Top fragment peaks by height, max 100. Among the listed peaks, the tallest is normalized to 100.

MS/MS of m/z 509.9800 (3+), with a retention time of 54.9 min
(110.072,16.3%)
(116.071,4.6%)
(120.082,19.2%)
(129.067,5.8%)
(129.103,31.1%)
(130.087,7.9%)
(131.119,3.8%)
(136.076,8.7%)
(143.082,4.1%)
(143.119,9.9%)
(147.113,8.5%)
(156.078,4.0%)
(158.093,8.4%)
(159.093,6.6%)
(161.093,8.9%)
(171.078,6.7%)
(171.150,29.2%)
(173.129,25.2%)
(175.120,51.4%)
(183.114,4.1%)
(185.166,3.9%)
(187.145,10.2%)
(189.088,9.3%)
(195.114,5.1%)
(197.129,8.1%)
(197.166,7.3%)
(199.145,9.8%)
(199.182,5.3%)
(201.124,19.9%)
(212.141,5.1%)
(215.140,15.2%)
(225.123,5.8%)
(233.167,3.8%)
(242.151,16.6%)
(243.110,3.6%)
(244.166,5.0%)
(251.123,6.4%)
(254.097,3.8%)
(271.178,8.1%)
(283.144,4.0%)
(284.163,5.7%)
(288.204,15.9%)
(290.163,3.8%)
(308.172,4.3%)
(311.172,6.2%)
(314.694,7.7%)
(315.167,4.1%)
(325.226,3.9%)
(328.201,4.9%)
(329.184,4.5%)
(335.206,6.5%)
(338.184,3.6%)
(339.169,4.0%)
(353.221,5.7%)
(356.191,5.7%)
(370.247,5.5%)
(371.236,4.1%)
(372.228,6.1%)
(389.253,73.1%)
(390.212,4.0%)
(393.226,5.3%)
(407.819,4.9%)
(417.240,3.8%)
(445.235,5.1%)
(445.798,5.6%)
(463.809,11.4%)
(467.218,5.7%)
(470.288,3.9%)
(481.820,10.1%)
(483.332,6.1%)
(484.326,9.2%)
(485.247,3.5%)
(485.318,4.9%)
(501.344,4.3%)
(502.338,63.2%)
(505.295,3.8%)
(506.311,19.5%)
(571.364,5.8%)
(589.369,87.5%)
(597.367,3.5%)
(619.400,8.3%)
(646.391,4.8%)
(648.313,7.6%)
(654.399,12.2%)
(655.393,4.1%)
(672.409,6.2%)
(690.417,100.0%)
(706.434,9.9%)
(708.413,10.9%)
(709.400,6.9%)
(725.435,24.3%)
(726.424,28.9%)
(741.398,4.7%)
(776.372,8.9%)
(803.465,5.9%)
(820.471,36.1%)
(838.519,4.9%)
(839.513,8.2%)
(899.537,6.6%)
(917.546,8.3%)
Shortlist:
1. KIQLQGGITSITLR - 0.99
Modifications: none; Formula: C67H122N20O20; Precursor error: +2.4 ppm; Intensity explained: 55%; Cleavages seen: 10 of 13; Source protein: Cilia- and flagella-associated protein 52 (CFAP52, Q8N1V2); Taxon: Homo sapiens; Neutral mass: 1526.918 Da; Order taken from the database: K1-Q3
Ion assignments: 158.09 y1-NH3, 161.09 internal TS-CO, 171.08 internal TS-H2O, 173.13 internal SI-CO, 175.12 y1, 183.11 internal SI-H2O, 187.15 internal IT-CO, 189.09 internal TS, 197.13 internal IT-H2O, 201.12 internal SI, 215.14 internal IT, 233.17 b4-H2O²⁺, 242.15 internal IQ, 243.11 internal QGG, 271.18 y2-NH3, 288.20 y2, 329.18 internal GGIT, 353.22 b3-NH3, 370.25 b3, 372.23 y3-NH3, 389.25 y3, 470.29 b9²⁺, 483.33 b4, 484.33 y4-H2O, 502.34 y4, 505.30 b10-NH3²⁺, 571.36 y5-H2O, 589.37 y5, 672.41 y6-H2O, 690.42 y6, 708.41 b7-NH3, 725.44 b7, 838.52 b8, 899.54 y9-H2O, 917.55 y9

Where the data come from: Material from Homo sapiens was analysed. Protein digestion was performed with trypsin. Which fragmentation method? HCD.